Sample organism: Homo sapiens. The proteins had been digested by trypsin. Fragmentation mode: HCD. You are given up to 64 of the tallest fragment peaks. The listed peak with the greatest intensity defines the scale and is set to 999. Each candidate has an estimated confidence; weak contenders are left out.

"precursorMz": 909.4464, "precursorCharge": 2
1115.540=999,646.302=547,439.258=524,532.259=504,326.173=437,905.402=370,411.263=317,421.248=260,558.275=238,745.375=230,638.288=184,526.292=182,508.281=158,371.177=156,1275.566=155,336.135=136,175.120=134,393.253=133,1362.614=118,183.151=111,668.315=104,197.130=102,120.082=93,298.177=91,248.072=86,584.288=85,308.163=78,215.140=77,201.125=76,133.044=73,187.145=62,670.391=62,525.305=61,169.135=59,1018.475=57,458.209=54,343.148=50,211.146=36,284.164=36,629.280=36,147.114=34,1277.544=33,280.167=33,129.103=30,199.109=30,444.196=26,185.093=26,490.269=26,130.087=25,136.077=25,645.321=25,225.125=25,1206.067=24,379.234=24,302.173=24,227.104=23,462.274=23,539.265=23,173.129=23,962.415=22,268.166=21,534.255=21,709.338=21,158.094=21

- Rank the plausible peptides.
  QLTLSC(cam)PLC(cam)VN(deam)PVC(cam)R (0.99)

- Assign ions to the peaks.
  133.044,imm(C(cam))
158.094,y1-NH3
169.135,internal-PV-CO
173.129,internal-LS-CO
175.120,y1
183.151,internal-PL-CO
187.145,internal-LT-CO
197.130,internal-PV
201.125,internal-LS
211.146,internal-PL
215.140,internal-LT
225.125,b2-NH3
248.072,internal-SC(cam)
284.164,internal-TLS-H2O
302.173,internal-TLS
326.173,b3-NH3
371.177,internal-C(cam)PL
439.258,b4-NH3
458.209,internal-LSC(cam)P
525.305,b5-H2O
526.292,b5-NH3
558.275,y9 2+
629.280,y5-NH3
638.288,y10 2+
646.302,y5
745.375,y6
905.402,y7
1018.475,y8
1115.540,y9
1275.566,y10
1362.614,y11